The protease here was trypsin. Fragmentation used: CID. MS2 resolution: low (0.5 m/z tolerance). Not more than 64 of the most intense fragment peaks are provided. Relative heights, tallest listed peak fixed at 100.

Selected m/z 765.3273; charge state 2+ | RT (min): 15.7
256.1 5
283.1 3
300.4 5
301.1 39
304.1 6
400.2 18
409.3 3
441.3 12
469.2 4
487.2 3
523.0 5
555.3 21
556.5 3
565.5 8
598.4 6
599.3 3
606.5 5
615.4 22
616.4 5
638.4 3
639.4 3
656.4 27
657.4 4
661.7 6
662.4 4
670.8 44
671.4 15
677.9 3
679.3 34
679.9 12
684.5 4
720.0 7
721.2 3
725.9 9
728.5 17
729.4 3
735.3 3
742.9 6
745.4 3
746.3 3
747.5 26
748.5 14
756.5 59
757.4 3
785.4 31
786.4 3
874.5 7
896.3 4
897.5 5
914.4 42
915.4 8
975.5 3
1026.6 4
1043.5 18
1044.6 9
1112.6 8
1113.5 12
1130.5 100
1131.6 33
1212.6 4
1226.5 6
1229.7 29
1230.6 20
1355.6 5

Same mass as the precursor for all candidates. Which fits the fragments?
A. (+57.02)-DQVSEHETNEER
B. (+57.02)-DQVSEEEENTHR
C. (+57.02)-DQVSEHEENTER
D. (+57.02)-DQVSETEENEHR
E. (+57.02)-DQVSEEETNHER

The answer is (+57.02)-DQVSEEETNHER, option E. b and y ion matches: 16 for A, 17 for B, 16 for C, 17 for D and 22 for E.

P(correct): 0.90
Assignments:
ion	m/z
y9	1130.5
precursor-H2O++	756.5
y7	914.4
b2	301.1
y11++	679.3
y9 M+1	1131.6
y6	785.4
y10	1229.7
y5	656.4
y10++	615.4
y4	555.3
y10 M+1	1230.6
b3	400.2
y8	1043.5
y9-NH3	1113.5
y3	441.3
y8 M+1	1044.6
y9-H2O	1112.6
y7 M+1	915.4
b7	874.5
b10	1226.5
b5-H2O	598.4
y2	304.1
y7-NH3	897.5
b11	1355.6
y10-NH3	1212.6
b4-H2O	469.2
y5 M+1	657.4
y6 M+1	786.4
b6	745.4
y5-NH3	639.4
b8	975.5
y5-H2O	638.4
b2-H2O	283.1
b4	487.2